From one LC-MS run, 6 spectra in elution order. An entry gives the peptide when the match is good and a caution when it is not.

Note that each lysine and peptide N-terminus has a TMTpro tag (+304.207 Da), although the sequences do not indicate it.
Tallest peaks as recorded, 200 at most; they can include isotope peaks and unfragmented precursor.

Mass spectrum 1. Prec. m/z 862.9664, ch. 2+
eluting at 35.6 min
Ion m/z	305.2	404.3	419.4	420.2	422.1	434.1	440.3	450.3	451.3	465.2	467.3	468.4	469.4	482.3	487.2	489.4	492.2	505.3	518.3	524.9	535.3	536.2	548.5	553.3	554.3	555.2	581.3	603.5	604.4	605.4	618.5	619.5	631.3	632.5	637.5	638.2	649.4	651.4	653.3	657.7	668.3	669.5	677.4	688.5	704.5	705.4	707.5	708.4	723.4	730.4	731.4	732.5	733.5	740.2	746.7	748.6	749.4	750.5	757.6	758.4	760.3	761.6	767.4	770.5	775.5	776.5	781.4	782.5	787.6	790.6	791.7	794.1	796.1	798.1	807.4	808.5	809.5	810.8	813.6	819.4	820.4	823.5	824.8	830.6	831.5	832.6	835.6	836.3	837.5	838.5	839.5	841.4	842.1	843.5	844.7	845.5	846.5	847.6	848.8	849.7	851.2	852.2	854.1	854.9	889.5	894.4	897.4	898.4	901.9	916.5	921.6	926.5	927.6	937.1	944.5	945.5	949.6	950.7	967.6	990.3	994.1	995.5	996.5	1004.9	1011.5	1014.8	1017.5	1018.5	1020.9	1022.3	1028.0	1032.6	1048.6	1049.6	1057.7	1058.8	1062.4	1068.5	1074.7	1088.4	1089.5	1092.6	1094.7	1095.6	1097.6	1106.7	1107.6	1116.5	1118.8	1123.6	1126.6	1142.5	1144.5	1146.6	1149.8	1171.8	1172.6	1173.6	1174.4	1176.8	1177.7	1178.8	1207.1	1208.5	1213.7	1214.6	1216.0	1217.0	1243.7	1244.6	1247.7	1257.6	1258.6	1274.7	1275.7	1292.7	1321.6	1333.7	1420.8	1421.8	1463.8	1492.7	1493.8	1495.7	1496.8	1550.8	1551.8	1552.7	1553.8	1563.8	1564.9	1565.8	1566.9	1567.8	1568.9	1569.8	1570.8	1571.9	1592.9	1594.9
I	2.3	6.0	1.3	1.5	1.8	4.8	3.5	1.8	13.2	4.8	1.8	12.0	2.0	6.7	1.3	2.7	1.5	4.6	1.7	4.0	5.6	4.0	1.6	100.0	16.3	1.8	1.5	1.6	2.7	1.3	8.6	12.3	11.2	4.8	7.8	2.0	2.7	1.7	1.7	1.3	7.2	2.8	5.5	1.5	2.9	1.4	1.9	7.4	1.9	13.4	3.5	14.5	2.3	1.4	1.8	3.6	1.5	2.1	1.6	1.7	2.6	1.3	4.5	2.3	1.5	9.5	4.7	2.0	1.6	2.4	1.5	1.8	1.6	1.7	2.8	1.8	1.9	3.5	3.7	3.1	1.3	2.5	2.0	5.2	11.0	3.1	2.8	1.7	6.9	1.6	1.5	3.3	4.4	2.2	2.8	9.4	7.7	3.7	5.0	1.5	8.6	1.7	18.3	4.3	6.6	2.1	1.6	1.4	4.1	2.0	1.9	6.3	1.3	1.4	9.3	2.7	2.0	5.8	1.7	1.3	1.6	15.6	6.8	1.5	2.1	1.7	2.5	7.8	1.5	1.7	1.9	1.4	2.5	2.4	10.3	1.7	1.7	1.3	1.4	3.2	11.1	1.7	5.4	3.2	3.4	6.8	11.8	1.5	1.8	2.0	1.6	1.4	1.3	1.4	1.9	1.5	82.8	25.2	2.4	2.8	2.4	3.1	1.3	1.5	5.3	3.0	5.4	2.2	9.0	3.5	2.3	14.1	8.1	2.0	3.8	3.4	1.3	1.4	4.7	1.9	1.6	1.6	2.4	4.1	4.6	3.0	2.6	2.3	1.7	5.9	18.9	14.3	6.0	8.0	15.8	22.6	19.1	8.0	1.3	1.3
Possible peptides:
1) YYVTIIDAPGH(+15.99)R (prob. 40%)
2) YYVTIIDAP(+15.99)GHR (prob. 30%)
The site of the modification is ambiguous.
Explained peaks under the best match: 553.3 [y5+], 1172.6 [b7+], 1173.6 [b7+ isotope], 854.1 [prec-H2O++], 554.3 [y5+ isotope], 995.5 [y9+], 1257.6 [y11+], 730.4 [b3+], 468.4 [b1+], 631.3 [b2+], 831.5 [b4+], 1057.7 [b6+], 944.5 [b5+], 1243.7 [b8+], 1258.6 [y11+ isotope], 668.3 [y6+], 996.5 [y9+ isotope], 482.3 [y4+], 926.5 [b5-H2O+], 535.3 [y5-H2O+], 1094.7 [y10+], 632.5 [b2+ isotope], 465.2 [y4-NH3+], 781.4 [y7+], 440.3 [a1+], 731.4 [b3+ isotope], 1244.6 [b8+ isotope], 1095.6 [y10+ isotope], 832.6 [b4+ isotope], 1550.8 [b11+], 669.5 [y6+ isotope], 945.5 [b5+ isotope], 1551.8 [b11+ isotope], 894.4 [y8+], 469.4 [b1+ isotope], 782.5 [y7+ isotope], 1058.8 [b6+ isotope], 927.6 [b5-H2O+ isotope]

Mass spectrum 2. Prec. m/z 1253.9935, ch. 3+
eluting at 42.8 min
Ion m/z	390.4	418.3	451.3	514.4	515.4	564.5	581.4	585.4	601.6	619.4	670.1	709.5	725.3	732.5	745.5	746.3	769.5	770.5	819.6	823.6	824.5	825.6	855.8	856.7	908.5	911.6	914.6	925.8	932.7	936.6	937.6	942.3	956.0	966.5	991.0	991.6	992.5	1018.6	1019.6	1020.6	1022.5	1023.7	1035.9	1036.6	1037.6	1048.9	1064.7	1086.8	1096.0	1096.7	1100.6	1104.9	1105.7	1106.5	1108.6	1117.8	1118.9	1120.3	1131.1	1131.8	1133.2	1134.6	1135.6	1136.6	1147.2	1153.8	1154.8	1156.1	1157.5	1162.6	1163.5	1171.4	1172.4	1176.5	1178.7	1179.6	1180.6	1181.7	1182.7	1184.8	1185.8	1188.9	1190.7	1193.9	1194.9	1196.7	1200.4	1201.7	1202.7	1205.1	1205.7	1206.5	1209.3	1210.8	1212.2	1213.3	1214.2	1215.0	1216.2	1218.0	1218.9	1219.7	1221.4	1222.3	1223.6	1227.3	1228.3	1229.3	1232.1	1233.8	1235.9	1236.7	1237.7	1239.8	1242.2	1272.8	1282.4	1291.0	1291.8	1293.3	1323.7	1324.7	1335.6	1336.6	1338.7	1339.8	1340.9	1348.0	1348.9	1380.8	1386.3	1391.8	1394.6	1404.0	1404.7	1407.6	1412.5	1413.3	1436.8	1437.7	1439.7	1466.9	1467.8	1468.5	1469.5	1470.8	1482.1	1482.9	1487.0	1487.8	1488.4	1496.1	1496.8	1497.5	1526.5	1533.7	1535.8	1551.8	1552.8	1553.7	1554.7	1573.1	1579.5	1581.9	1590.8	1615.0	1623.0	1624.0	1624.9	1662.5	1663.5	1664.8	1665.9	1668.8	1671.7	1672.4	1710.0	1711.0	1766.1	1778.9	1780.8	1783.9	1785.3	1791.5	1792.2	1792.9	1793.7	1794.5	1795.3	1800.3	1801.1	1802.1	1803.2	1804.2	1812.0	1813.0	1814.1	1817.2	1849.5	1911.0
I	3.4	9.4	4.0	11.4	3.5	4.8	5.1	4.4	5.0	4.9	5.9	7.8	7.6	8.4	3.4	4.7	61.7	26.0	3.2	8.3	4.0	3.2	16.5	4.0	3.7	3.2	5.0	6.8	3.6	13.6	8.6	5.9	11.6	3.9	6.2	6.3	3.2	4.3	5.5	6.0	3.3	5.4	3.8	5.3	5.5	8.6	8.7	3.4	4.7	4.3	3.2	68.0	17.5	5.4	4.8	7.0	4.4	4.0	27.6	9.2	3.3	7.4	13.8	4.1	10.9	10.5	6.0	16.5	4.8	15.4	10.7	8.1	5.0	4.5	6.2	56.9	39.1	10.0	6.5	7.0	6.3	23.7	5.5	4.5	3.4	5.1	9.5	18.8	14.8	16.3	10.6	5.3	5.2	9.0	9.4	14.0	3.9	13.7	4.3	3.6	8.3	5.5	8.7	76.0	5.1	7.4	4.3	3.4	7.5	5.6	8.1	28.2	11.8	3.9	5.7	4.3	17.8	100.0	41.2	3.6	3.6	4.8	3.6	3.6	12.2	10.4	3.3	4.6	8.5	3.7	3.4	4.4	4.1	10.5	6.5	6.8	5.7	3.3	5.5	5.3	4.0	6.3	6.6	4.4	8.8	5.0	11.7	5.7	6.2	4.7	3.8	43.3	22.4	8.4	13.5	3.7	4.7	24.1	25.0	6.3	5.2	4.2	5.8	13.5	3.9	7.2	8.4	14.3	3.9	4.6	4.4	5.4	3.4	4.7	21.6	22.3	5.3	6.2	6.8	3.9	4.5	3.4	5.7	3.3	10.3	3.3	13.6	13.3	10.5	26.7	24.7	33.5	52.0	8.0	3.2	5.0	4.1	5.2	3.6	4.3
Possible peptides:
1) IYQNIQDGSLDLNAAESGVQ(+0.98)HKPSAPQGGR (prob. 65%)
2) IYQNIQDGSLDLN(+0.98)AAESGVQHKPSAPQGGR (prob. 20%)
The site of the modification is ambiguous.
Explained peaks under the best match: 1291.0 [y23++], 1104.9 [y19++], 769.5 [y8+], 1179.6 [b7+], 1496.1 [b22++], 1180.6 [b7+ isotope], 1236.7 [b8+], 770.5 [y8+ isotope], 1552.8 [b11+ isotope], 1551.8 [b11+], 1201.7 [y9+], 1282.4 [y23-H2O++], 1162.6 [y20++ or b7-NH3+], 1202.7 [y9+ isotope], 1624.0 [y13+ or b25++], 1793.7 [b29++], 936.6 [b5+], 1526.5 [y27++], 1338.7 [y10+], 1237.7 [b8+ isotope], 956.0 [y16++], 514.4 [y5+], 1147.2 [b19++], 1153.8 [y20-H2O++], 1339.8 [y10+ isotope], 418.3 [b1+], 1469.5 [y26++], 1064.7 [b6+], 1048.9 [y18++], 937.6 [b5+ isotope], 1348.9 [y24++], 823.6 [b4+], 1467.8 [y11+], 1711.0 [y14+], 1436.8 [b10+], 1664.8 [b12+], 1437.7 [b10+ isotope], 581.4 [b2+], 585.4 [y6+], 1911.0 [y16+], 824.5 [b4+ isotope], 1778.9 [b13+], 1323.7 [b9+], 515.4 [y5+ isotope], 1665.9 [b12+ isotope]

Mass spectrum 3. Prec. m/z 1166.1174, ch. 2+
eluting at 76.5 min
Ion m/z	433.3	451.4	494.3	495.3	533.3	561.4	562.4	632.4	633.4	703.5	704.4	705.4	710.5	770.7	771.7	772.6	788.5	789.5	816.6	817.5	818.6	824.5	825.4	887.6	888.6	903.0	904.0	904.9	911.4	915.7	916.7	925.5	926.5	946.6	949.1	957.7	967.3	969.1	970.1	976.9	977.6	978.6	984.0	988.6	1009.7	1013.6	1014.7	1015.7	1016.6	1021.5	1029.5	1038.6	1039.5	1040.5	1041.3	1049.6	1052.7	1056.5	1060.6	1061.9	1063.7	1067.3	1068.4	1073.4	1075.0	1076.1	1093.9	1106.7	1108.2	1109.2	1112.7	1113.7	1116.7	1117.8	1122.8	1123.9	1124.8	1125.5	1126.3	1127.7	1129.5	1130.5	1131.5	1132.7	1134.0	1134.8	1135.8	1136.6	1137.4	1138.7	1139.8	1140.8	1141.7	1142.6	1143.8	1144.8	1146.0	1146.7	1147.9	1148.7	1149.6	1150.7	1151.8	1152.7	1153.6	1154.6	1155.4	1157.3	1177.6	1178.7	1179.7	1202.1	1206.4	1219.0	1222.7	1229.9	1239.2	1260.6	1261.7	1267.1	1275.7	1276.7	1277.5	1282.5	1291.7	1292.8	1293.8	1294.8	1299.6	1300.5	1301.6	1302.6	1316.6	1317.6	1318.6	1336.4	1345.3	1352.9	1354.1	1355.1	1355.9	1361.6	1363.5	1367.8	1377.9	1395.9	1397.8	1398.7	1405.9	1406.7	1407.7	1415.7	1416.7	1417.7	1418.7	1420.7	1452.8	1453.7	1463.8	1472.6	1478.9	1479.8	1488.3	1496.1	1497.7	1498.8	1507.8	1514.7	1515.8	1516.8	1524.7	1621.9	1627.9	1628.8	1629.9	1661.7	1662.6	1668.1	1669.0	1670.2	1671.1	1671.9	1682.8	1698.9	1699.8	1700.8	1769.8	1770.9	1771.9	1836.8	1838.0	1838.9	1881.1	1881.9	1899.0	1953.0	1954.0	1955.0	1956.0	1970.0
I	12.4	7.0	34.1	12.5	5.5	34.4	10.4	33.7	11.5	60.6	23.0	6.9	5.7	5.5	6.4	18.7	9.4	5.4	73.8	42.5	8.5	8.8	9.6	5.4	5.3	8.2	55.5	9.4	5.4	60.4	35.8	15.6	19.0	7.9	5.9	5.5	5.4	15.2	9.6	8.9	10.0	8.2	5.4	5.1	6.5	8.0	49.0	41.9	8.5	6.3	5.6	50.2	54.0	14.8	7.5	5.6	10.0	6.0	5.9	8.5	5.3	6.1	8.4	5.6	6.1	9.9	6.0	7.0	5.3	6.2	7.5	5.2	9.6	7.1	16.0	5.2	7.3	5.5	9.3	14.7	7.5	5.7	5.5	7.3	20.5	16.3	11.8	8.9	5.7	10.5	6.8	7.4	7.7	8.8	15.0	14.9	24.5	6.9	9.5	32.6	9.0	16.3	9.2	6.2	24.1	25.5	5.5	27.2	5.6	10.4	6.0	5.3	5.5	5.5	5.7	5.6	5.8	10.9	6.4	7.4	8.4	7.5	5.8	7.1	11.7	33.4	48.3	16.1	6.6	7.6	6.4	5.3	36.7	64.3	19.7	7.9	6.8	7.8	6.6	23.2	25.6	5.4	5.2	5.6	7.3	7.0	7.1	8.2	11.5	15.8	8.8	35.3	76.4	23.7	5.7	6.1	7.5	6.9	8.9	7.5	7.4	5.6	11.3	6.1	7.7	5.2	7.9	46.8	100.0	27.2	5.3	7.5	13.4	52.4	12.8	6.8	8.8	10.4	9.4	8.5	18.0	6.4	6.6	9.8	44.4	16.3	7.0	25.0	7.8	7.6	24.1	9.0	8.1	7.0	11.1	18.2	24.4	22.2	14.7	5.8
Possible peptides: not identified

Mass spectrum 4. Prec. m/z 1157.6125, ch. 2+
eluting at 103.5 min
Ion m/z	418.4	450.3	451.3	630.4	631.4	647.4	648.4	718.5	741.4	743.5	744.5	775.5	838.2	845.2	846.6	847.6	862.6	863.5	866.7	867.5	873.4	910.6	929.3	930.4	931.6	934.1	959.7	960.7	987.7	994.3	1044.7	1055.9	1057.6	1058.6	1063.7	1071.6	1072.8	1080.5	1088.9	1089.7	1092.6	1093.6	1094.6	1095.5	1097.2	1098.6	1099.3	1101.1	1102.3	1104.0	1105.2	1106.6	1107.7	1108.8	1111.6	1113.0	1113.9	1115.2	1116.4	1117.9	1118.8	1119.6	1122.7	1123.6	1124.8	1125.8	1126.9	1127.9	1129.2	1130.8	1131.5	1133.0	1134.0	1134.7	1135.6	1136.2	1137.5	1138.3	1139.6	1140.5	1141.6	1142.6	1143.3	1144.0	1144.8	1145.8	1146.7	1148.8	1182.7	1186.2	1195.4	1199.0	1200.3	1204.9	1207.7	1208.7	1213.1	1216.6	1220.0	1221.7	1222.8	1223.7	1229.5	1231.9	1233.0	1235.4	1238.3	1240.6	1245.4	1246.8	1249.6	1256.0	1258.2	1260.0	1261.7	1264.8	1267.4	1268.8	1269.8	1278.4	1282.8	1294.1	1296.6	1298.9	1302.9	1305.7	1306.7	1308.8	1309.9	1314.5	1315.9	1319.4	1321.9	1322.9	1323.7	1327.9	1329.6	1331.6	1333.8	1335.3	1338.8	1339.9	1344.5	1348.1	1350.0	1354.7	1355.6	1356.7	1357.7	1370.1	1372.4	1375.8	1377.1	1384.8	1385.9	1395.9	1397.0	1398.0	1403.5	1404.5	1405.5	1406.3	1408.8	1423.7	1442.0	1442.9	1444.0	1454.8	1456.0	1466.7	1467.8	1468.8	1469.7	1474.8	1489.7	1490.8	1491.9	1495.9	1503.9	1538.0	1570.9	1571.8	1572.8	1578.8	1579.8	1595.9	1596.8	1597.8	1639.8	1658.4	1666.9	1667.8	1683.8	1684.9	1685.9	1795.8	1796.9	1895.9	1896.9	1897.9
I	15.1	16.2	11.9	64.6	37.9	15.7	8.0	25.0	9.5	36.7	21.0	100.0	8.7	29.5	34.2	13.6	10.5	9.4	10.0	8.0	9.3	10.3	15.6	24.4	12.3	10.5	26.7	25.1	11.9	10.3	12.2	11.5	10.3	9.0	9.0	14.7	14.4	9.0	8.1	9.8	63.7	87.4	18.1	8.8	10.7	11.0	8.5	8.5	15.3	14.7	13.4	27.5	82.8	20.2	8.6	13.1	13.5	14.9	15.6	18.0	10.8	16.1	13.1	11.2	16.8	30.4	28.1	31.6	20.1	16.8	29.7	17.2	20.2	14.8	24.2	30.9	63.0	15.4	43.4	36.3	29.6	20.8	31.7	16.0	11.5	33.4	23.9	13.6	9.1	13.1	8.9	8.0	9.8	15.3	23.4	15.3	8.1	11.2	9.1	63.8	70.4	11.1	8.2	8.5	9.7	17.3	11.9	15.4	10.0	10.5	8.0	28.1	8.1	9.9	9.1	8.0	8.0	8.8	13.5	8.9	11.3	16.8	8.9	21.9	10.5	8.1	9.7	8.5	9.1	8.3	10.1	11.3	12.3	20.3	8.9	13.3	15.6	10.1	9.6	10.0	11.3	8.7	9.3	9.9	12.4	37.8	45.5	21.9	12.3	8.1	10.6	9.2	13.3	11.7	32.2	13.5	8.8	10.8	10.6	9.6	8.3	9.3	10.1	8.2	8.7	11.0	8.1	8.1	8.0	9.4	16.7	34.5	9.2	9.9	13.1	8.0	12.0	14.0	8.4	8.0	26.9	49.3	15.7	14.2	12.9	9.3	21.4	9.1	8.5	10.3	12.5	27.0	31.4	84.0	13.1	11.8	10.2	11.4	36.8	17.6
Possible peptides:
1) LTQAQ(+0.98)IFDYGEIPNFPR (prob. 70%)
2) LTQAQIFDYGEIPN(+0.98)FPR (prob. 10%)
The site of the modification is ambiguous.
Explained peaks under the best match: 1684.9 [b12+], 1107.7 [b7+], 1222.8 [b8+], 630.4 [y5+], 1092.6 [y9+], 1571.8 [b11+], 1354.7 [y11+], 1896.9 [y16+], 743.5 [y6+], 1385.9 [b9+], 1667.8 [y14+], 718.5 [b4+], 1596.8 [y13+], 744.5 [y6+ isotope], 1108.8 [b7+ isotope], 1897.9 [y16+ isotope], 1467.8 [y12+], 647.4 [b3+], 1572.8 [b11+ isotope], 418.4 [b1+], 1148.8 [prec-H2O++], 847.6 [b5+], 1685.9 [b12+ isotope], 1666.9 [b12-H2O+], 1795.8 [y15+], 1895.9 [b14+], 1223.7 [b8+ isotope], 1442.9 [b10+], 1796.9 [y15+ isotope], 1089.7 [b7-H2O+], 1597.8 [y13+ isotope], 1444.0 [b10+ isotope], 648.4 [b3+ isotope]

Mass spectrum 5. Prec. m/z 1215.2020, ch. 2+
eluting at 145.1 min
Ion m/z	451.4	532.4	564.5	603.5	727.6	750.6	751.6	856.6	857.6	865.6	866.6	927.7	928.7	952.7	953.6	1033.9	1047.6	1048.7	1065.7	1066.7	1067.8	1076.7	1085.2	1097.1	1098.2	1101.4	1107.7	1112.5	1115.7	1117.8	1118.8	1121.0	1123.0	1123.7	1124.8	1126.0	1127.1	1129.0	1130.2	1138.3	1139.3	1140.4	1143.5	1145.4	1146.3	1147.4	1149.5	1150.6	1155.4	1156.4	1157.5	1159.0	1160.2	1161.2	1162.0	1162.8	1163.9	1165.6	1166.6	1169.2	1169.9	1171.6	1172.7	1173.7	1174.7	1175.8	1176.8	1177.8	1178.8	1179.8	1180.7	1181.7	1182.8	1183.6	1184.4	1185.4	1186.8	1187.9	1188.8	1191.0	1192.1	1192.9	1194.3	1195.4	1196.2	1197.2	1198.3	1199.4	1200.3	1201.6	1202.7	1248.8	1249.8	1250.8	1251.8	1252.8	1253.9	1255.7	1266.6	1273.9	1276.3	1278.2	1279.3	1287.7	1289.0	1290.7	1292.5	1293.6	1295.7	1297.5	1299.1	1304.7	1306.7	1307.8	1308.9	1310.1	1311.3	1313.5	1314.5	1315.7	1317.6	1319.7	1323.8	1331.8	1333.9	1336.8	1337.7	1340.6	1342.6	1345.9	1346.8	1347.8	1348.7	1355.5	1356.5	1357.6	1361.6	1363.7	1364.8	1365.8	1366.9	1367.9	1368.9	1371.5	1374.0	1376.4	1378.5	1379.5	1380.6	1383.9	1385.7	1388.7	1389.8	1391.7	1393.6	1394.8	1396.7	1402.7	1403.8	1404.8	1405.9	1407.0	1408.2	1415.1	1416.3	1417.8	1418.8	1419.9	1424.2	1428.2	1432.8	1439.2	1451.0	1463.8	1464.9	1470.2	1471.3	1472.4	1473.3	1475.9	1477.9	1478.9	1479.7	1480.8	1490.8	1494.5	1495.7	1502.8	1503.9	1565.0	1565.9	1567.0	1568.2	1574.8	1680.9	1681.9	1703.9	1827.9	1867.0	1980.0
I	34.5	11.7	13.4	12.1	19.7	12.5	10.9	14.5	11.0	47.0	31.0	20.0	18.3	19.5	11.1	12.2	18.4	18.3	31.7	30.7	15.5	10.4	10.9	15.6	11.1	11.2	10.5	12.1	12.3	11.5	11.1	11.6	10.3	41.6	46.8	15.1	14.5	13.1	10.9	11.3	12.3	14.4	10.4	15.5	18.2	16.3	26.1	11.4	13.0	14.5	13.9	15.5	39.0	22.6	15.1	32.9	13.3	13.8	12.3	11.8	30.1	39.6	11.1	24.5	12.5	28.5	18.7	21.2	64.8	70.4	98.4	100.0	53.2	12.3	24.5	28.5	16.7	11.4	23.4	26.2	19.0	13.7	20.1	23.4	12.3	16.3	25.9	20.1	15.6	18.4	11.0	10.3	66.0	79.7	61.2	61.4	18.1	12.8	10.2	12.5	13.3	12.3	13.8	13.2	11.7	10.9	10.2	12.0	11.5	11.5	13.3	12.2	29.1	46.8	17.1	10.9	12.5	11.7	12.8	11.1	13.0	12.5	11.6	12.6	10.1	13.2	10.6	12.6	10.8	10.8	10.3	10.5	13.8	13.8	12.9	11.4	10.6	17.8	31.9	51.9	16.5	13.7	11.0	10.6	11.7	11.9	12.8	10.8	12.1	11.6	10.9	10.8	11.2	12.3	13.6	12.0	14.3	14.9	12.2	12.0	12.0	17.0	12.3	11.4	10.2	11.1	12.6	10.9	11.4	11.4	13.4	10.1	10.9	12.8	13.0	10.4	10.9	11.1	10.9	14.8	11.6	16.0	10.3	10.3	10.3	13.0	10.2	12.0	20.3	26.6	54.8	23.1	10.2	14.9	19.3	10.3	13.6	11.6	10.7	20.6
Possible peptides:
1) VQAFDSLLAGPVAEYLK (prob. 99%)
Modified residues: only the fixed ones; Calculated monoisotopic mass: 2428.3863 Da; Specificity: one end was not made by the enzyme
Explained peaks: 1180.7 [y8+], 1249.8 [b9+], 1178.8 [b8+], 1251.8 [y9+], 865.6 [b5+], 1123.7 [y7+], 451.4 [y1+], 1364.8 [y10+], 1065.7 [b7+], 866.6 [b5+ isotope], 1306.7 [b10+], 1565.0 [y12+], 927.7 [y5+], 727.6 [y3+], 1047.6 [b7-H2O+], 856.6 [y4+], 564.5 [y2+], 750.6 [b4+], 603.5 [b3+], 1502.8 [b12+], 532.4 [b2+], 1477.9 [y11+]

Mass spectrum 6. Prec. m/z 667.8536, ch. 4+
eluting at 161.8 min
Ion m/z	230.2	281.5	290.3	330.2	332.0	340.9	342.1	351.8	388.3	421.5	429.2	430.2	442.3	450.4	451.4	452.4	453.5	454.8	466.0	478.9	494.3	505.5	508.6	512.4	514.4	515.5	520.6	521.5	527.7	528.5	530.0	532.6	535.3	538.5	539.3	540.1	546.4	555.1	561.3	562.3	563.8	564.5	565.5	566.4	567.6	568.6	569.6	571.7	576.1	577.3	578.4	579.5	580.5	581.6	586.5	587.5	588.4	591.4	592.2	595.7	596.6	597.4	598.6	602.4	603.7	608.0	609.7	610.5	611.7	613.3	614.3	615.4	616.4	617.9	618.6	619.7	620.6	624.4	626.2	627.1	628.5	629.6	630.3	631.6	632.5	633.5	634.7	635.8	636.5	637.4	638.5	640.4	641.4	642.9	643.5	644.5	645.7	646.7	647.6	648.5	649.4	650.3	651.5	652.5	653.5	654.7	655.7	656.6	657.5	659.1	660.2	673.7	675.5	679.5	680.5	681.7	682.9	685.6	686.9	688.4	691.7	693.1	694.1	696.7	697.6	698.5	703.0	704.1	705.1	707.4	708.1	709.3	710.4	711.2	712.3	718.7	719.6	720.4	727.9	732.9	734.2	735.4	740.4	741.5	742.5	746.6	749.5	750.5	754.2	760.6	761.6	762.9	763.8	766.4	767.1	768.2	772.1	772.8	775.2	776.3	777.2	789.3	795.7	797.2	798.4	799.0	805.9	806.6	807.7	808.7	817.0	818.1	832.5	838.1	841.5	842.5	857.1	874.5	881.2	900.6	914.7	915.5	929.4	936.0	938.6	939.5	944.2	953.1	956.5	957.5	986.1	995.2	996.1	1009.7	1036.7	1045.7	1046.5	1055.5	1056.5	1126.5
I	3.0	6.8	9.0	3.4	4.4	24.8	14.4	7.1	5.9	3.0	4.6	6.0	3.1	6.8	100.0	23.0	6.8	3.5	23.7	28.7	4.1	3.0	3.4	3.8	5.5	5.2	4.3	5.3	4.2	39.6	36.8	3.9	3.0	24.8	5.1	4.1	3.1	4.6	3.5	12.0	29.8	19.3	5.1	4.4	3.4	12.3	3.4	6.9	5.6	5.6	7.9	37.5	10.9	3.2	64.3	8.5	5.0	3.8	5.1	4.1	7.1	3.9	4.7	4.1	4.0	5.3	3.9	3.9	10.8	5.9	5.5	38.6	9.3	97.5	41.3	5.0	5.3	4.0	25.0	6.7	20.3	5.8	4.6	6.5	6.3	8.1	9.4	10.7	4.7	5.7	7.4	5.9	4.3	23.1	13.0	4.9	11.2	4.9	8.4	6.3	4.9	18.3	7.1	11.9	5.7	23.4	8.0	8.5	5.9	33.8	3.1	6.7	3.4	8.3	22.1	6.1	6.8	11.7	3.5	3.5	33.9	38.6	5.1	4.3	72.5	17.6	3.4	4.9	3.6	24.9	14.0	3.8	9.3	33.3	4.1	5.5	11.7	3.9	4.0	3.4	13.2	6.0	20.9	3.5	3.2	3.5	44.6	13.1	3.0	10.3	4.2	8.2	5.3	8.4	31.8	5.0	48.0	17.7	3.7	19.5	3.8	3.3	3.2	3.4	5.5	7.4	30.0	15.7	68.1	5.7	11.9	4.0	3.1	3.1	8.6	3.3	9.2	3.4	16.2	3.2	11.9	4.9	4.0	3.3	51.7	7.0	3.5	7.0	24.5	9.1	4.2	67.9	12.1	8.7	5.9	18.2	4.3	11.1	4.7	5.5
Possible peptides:
1) FYPEDVAEELIQDITQK + a sodium ion in place of a proton (+21.982 Da) (site open) (prob. 90%)
Explained peaks: 451.4 [y1+], 807.7 [y11++], 995.2 [b14++], 586.5 [y7++], 938.6 [b13++], 772.1 [y10++], 749.5 [b10++], 615.4 [b2+], 693.1 [b9++], 579.5 [y2+], 530.0 [y6++], 805.9 [b11++], 707.4 [y9++], 340.9 [y3++], 956.5 [b5+], 466.0 [y5++], 642.9 [y8++], 680.5 [y3+], 628.5 [b8++], 1045.7 [b15++], 914.7 [y13++], 1055.5 [b6+], 580.5 [y2+ isotope], 616.4 [b2+ isotope], 857.1 [y12++], 957.5 [b5+ isotope], 841.5 [b4+], 681.7 [y3+ isotope], 1056.5 [b6+ isotope], 842.5 [b4+ isotope]

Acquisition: The specimen is from Homo sapiens. HEK293T cells were subjected to Torin1 treatment or withdrawal of single amino acids, and newly synthesized proteins were labelled with azidohomoalanine, enriched on streptavidin and quantified by TMTpro 16plex. Sample conditions: strain: HEK293T; material: cultured cells; extract: AHA-labelled newly synthesized proteins, streptavidin enrichment. The protein sample was treated with trypsin for digestion. Instrument = Orbitrap Fusion Lumos; fragmentation = CID. The fragment scans are low resolution (about ±0.5 m/z).